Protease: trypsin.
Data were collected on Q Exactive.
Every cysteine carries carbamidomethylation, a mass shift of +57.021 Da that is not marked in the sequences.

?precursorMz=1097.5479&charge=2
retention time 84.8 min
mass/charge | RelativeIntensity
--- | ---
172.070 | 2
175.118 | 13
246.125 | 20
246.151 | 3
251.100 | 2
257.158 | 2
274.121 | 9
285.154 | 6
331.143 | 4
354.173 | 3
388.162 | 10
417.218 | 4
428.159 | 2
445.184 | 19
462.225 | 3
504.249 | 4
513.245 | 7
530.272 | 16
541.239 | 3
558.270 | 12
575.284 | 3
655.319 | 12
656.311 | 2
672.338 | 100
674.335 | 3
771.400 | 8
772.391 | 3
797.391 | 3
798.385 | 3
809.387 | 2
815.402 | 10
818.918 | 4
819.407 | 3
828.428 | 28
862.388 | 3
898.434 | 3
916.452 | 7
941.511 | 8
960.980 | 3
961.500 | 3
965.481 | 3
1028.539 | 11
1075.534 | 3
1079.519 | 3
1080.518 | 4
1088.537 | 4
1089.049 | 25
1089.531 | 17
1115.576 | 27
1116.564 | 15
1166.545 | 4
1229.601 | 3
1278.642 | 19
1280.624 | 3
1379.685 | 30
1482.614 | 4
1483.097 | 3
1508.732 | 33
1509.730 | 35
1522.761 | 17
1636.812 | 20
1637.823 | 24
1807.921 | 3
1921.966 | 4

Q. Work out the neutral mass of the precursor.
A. 2193.081 Da, which is the difference m/z − 1.00728 multiplied by 2.

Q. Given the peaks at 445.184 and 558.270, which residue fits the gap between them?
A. The two peaks differ by 113.086; this matches leucine or isoleucine (L/I), residue mass 113.084.

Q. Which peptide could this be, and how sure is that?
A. CLNGLKETYSSLGVPASGNAR [secure]

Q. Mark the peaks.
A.
- 172.070: internal NG
- 175.118: y1
- 246.125: a2
- 246.151: y2
- 251.100: internal YS
- 274.121: b2
- 285.154: internal LNG
- 388.162: b3
- 417.218: y4
- 428.159: b4-17
- 445.184: b4
- 504.249: y5
- 530.272: a5
- 541.239: b5-17
- 558.270: b5
- 575.284: y6
- 655.319: y7-17
- 672.338: y7
- 771.400: y8
- 797.391: b7-18
- 798.385: b7-17
- 815.402: b7
- 818.918: y16(2+)
- 828.428: y9
- 898.434: b8-18
- 916.452: b8
- 941.511: y10
- 960.980: y19(2+)
- 1028.539: y11
- 1079.519: b9
- 1080.518: b9 M+1
- 1088.537: prec-18(2+)
- 1089.049: prec-17(2+)
- 1115.576: y12
- 1166.545: b10
- 1278.642: y13
- 1379.685: y14
- 1508.732: y15
- 1509.730: y15 M+1
- 1522.761: b14
- 1636.812: y16
- 1637.823: y16 M+1

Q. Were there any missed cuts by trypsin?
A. No cut occurred after K6, so the count is 1.

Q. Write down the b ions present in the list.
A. b2, b3, b4, b5, b7, b8, b9, b10 and b14.

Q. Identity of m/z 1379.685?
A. m/z 1379.685 is assigned as y14, that is, the last 14 residues (TYSSLGVPASGNAR), charge 1+.